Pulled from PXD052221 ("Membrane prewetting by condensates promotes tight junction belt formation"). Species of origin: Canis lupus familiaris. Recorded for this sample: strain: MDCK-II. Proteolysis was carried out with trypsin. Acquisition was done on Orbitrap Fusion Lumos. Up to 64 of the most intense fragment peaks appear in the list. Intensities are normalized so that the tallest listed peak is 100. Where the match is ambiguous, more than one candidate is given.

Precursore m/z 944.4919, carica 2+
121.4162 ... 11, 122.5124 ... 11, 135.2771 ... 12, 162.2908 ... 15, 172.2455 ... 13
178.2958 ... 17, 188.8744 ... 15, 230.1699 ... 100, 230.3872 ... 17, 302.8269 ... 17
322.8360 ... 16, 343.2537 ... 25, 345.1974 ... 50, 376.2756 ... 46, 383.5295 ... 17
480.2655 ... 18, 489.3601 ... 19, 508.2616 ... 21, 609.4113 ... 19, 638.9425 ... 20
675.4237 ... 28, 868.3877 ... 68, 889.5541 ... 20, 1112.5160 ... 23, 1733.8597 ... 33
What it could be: {"[+229.1629]-DYTSGDMLTGELK[+229.1629]": 0.99}
Formula: C76[13C]8H136N16[15N]2O28S
Calculated monoisotopic mass: 1886.9701 Da
Error: -0.5 ppm
Intensity explained: 60%
Bond coverage: 8 of 12
Protein: Tryptophan--tRNA ligase, cytoplasmic (WARS1, A0A8C0MJL8)
Taxon: Canis lupus
Peak identities: 376.2756 [y1 +K[+229.1629]], 489.3601 [y2 +L], 675.4237 [y4 +GE], 889.5541 [y6 +LT], 345.1974 [b1 +[+229.1629]-D], 508.2616 [b2 +Y], 868.3877 [b6], 1112.5160 [b8 +ML], 480.2655 [a2], 230.1699 [whole tag]